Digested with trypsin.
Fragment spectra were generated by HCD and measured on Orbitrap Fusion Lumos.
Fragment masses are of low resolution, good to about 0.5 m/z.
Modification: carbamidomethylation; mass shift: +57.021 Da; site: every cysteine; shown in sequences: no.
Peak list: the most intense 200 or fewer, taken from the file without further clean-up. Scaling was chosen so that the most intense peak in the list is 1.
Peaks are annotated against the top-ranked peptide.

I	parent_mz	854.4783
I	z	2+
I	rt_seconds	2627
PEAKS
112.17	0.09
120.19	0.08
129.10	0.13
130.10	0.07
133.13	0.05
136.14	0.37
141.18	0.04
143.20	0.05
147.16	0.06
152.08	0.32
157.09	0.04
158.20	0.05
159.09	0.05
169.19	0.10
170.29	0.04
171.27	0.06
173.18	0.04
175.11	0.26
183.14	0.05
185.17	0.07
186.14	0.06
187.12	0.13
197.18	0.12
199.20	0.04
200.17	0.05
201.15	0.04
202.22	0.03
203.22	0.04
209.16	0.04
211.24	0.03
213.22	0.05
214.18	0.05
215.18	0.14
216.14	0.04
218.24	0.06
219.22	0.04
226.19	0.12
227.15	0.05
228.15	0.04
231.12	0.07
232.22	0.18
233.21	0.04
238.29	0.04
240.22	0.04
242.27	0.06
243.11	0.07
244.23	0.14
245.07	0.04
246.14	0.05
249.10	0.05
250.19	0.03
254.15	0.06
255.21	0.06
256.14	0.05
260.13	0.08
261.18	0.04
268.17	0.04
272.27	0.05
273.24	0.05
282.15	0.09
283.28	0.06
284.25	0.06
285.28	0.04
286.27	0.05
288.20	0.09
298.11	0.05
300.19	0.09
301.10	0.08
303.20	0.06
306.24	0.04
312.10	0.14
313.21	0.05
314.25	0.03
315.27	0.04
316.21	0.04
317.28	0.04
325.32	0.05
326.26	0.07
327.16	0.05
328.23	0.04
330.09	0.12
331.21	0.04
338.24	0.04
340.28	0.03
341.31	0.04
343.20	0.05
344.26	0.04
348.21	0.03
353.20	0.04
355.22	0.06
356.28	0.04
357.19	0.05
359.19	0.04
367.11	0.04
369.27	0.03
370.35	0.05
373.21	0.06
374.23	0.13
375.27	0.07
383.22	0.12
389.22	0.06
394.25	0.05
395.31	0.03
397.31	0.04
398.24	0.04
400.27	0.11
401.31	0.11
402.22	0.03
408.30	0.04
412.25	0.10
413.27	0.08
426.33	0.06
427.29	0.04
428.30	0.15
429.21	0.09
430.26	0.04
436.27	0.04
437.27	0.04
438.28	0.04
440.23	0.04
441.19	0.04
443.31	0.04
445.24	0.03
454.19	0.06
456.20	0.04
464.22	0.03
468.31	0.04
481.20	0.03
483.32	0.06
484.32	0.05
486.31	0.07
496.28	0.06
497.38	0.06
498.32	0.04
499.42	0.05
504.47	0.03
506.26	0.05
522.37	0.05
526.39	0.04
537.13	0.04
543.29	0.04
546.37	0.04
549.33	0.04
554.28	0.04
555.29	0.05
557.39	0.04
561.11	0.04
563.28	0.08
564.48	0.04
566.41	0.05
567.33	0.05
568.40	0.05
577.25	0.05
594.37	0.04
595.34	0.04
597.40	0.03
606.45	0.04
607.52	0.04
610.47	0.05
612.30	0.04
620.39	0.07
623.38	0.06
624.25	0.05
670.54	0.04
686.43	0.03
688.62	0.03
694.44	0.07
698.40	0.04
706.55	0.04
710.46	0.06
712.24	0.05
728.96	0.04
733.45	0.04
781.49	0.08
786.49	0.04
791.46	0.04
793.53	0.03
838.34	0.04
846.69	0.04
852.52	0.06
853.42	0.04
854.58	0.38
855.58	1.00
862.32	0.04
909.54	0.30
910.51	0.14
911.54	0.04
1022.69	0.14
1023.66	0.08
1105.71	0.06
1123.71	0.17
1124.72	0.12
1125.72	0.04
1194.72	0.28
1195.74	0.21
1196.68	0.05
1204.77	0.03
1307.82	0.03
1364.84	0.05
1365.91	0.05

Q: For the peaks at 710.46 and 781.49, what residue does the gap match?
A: The separation is 71.03, consistent with alanine (A) at residue mass 71.04.

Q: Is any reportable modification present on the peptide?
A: No modifications to list.

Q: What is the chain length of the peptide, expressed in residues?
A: The peptide has 16 residues.

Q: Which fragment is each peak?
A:
y1: 175.11
y2: 303.20
y3: 400.27
y5: 710.46
y6: 781.49
y8: 909.54
y9: 1022.69
y10: 1123.71
y11: 1194.72
y12: 1307.82
y13: 1364.84
b2: 215.18
b3: 344.26
b4: 401.31
b7: 686.43
y2-NH3: 286.27
y4-NH3: 546.37
b2-H2O: 197.18
b3-H2O: 326.26
b4-H2O: 383.22
b5-H2O: 496.28
b6-H2O: 567.33
a2: 187.12
a5: 486.31
a6: 557.39
Imm-F: 120.19
Imm-Y: 136.14
b4 M+1: 402.22
y8 M+1: 910.51
y9 M+1: 1023.66
y10 M+1: 1124.72
y11 M+1: 1195.74

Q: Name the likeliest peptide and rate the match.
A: LTEGIATLGAAFYPKR
Estimated confidence: almost certain
Next best: none

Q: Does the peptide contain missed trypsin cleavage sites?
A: Yes, 1; the enzyme did not cut after K15.